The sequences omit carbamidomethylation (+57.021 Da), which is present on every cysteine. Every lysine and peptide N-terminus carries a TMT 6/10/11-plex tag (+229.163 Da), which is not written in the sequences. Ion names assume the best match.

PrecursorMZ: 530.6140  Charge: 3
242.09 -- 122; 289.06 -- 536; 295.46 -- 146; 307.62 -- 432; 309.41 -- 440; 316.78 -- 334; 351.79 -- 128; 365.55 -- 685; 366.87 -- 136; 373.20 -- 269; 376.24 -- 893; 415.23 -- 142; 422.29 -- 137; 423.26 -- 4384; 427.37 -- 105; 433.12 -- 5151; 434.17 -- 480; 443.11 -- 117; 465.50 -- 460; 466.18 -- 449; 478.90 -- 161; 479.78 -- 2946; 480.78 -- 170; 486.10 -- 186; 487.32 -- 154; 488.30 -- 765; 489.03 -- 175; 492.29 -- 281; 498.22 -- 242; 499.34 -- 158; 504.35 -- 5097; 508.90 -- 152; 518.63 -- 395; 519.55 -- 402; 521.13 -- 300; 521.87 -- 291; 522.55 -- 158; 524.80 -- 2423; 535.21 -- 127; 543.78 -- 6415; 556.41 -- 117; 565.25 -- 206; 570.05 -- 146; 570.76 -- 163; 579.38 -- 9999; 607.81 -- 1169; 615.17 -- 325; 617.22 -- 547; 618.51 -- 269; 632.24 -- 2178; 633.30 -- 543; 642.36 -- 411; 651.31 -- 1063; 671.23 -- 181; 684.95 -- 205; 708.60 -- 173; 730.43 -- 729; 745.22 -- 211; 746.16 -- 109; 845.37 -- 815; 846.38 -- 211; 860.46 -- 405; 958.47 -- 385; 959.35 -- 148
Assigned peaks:
y3: 289.06
y4: 376.24
y5: 433.12
y6: 504.35
y7: 632.24
y7 2+: 316.78
y8: 745.22
y8 2+: 373.20
y9: 860.46
b3: 617.22
b4: 730.43
b5: 845.37
b5 2+: 423.26
b6: 958.47
b6 2+: 479.78
b7 2+: 543.78
b8 2+: 579.38
b9 2+: 607.81
b10 2+: 651.31
y7-H2O 2+: 307.62
parent-H2O 3+: 524.80
y5 13C: 434.17
y7 13C: 633.30
y8 13C: 746.16
b5 13C: 846.38
b6 13C: 959.35
Ranked matches:
1) HSYIDLQAGSGGR	almost certain
Chemical formula: C65[13C]4H109N20[15N]O22
Matched intensity: 84%
Cleavages seen: 8 of 12
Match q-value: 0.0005
Protein match: Protein FAM171A2 (Fam171a2, A2A699)
Position in protein: 665-677
Precursor neutral mass: 1588.820 Da
Order not fixed by the main ion series: H1-Y3, G11-R13

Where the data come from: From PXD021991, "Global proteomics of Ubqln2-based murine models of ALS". The study's record names Homo sapiens and Mus musculus. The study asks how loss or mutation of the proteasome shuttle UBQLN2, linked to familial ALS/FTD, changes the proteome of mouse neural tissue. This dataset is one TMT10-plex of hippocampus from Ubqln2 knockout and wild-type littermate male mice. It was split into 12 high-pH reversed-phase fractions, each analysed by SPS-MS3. Experimental condition: material: hippocampus; tmt channels: Ubqln2 knockout and wild type littermates mixed; method: TMT10-plex SPS-MS3, Orbitrap Fusion; fraction: 4. Proteolysis was carried out with trypsin. The fragmentation method was CID. Fragment masses are of low resolution, good to about 0.5 m/z.